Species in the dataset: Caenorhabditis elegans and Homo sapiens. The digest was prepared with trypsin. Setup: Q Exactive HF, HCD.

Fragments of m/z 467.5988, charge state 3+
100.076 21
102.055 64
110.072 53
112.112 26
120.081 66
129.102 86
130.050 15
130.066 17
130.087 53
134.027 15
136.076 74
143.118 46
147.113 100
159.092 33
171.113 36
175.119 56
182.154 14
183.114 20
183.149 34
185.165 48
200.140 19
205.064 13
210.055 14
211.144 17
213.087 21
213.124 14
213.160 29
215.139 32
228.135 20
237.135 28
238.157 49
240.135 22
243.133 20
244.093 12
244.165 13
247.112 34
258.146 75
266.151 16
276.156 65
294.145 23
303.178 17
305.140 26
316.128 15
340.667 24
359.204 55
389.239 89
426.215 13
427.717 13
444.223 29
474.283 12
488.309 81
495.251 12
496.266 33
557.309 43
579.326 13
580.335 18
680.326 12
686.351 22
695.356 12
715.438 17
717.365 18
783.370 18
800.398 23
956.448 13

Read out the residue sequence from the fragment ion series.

Charge 3+ and m/z 467.5988 put the neutral mass of the precursor at 1399.775 Da.

y series | from C-terminus | start H2O + H+ (19.018):
y1 147.113: +128.095 = K
y2 276.156: +129.043 = E
y3 389.239: +113.083 = L/I
y4 488.309: +99.070 = V
y6 715.438: +227.129 = perhaps A + R, or L/I + N, or Q + V (order unknown)
End of the y ladder to MH+: 685.34 = a stretch of undetermined residues

b ladder as read from the N-terminus, with a proton (1.007) as the base:
b? 444.223: +443.216 = a stretch of undetermined residues
b? 557.309: +113.086 = L/I
b? 686.351: +129.042 = E
b? 800.398: +114.047 = N

Across the two ladders, b 800.398 to the complement of y 488.309: 113.08 = L/I

Partial sequence: <gap 443.216>LENLVLEK. I and L are not distinguished.

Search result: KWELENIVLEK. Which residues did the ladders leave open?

KWE accounts for the 443.216 gap (calc. 443.217).
The whole peptide comes to 1399.771 Da, against 1399.775 measured.

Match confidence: 99%
Fragment assignments:
102.055 → imm. E
129.102 → y_1-H2O
130.066 → y_2-NH3^2+
130.087 → y_1-NH3
147.113 → y_1
159.092 → imm. W
258.146 → y_2-H2O
276.156 → y_2
389.239 → y_3
426.215 → b_3-H2O
444.223 → b_3
488.309 → y_4
557.309 → b_4
686.351 → b_5
715.438 → y_6
783.370 → b_6-NH3
800.398 → b_6